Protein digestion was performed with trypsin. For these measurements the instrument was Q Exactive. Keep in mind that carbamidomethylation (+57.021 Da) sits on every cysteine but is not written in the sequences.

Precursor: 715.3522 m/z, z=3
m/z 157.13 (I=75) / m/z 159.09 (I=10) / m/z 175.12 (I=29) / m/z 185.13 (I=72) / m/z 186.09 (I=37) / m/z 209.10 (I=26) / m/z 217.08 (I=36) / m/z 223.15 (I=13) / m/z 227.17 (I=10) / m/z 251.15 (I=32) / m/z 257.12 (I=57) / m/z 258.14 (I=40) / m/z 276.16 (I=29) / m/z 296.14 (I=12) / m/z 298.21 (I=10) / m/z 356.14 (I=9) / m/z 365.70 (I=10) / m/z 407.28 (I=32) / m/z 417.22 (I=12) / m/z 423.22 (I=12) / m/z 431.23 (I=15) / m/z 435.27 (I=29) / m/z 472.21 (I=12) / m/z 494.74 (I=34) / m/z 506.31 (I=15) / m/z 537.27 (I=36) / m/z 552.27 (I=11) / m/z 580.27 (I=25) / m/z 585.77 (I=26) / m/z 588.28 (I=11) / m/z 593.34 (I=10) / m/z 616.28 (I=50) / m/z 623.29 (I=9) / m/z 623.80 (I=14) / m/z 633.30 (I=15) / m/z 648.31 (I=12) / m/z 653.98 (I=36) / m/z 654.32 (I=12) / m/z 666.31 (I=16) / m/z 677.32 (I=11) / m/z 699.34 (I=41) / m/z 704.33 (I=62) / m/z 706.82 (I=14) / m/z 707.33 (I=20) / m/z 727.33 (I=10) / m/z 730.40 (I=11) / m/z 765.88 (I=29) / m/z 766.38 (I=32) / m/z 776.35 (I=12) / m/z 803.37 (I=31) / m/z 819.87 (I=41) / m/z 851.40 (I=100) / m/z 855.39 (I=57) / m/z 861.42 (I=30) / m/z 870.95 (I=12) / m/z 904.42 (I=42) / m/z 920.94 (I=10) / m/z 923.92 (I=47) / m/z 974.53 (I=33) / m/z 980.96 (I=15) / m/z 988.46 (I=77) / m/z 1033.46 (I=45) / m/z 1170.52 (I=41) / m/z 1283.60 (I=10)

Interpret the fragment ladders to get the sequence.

Precursor (3+) at m/z 715.3522: neutral mass 2143.035 Da.

y fragments, read from the C-terminus, starting with one water and one proton (19.018):
y2 276.16: +257.14 = a gap that fits E + K, or R + T (order open)
y3 423.22: +147.06 = F
y4 537.27: +114.05 = N
y5 666.31: +129.04 = E
y6 803.37: +137.06 = H
y7 904.42: +101.05 = T
y8 1033.46: +129.04 = E
y9 1170.52: +137.06 = H
y10 1283.60: +113.08 = L/I
From the final y ion to the full peptide (MH+): 860.44 = unidentified residues

b fragments, read from the N-terminus, starting with one proton (1.007):
b2 185.13: +184.12 = a gap that fits A + L/I (order open)
b3 298.21: +113.08 = L/I
b4 435.27: +137.06 = H
b5 506.31: +71.04 = A
b6 593.34: +87.03 = S
b7 730.40: +137.06 = H
b9 974.53: +244.13 = a gap that fits F + P, or L/I + M (order open)

Across the two ladders, b 730.40 to the complement of y 1283.60: 131.05 = M

So far the sequence reads [184.12 Da]LHASHMLHETHENF[257.14 Da], with masses in place of the unread parts. Leu and Ile weigh the same, so both are written L.

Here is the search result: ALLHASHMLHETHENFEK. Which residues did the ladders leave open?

Gap 184.12 -> AL (184.121)
Gap 257.14 -> EK (257.138)
The peptide's calculated mass is 2143.027 Da.

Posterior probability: 0.99
Annotated peaks: y2 = 276.16, y3 = 423.22, y4 = 537.27, y5 = 666.31, y6 = 803.37, y7 = 904.42, y8 = 1033.46, y9 = 1170.52, y9^2 = 585.77, y10 = 1283.60, y12^2 = 776.35, y13^2 = 819.87, y14^2 = 855.39, y15^2 = 923.92, y15^3 = 616.28, y16^3 = 653.98, b2 = 185.13, b3 = 298.21, b4 = 435.27, b5 = 506.31, b6 = 593.34, b7 = 730.40, b7^2 = 365.70, b8^2 = 431.23, b9 = 974.53, y2-H2O = 258.14, y5-H2O = 648.31, y10-H2O^2 = 633.30, a2 = 157.13, a4 = 407.28, int. HA = 209.10, int. LH-CO = 223.15, int. LL = 227.17, int. LH = 251.15, int. HAS = 296.14, int. SHM = 356.14
Probable co-eluting peptide: GQAWHFASEQNR (2+), giving y1 = 175.12, b2 = 186.09, b3 = 257.12, b5 = 580.27, y6 = 704.33, y7 = 851.40, y8 = 988.46